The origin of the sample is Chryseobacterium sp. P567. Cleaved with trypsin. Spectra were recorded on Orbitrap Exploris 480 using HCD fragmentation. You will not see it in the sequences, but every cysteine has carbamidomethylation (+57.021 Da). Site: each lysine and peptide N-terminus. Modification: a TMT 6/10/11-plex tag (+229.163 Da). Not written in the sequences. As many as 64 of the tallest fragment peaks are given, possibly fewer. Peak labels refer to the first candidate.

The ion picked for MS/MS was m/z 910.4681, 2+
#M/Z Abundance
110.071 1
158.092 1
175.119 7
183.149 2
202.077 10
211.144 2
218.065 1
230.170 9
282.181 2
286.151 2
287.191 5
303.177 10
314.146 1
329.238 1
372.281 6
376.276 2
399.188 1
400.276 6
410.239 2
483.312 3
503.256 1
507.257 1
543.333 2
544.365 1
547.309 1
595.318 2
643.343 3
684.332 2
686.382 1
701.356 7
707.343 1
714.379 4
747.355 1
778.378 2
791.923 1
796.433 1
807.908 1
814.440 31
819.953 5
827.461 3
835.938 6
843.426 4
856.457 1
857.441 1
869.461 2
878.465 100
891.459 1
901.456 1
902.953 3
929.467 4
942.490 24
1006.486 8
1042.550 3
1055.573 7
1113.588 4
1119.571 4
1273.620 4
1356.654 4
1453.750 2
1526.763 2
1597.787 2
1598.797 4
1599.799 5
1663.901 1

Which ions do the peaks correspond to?
ion	m/z
precursor-64^2	878.465
y_7	814.440
b_7-64	942.490
y_2	303.177
whole tag	230.170
b_7	1006.486
y_6	701.356
y_1	175.119
b_8-64	1055.573
a_2	372.281
b_2	400.276
b_1	287.191
y_12-64	1356.654
y_8	929.467
b_5-64	714.379
b_8	1119.571
y_11	1273.620
y_10	1113.588
b_4-64	643.343
b_6-64	827.461
y_9	1042.550
b_3-64	483.312
y_6-17	684.332
y_2-17	286.151
b_5	778.378
b_12-64	1453.750
y_7-18	796.433
b_4	707.343
b_6	891.459
int. PTAE	399.188
y_1-17	158.092
y_4	503.256
b_3	547.309
precursor-18^2	901.456

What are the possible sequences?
{"GLM(+15.99)CAIDLPTAEQR": 0.99}

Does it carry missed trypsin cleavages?
None present.

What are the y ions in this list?
y1, y2, y4, y6, y7, y8, y9, y10 and y11.

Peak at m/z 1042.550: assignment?
The signal at m/z 1042.550 is annotated y_9: the last 9 residues (IDLPTAEQR), charge 1+.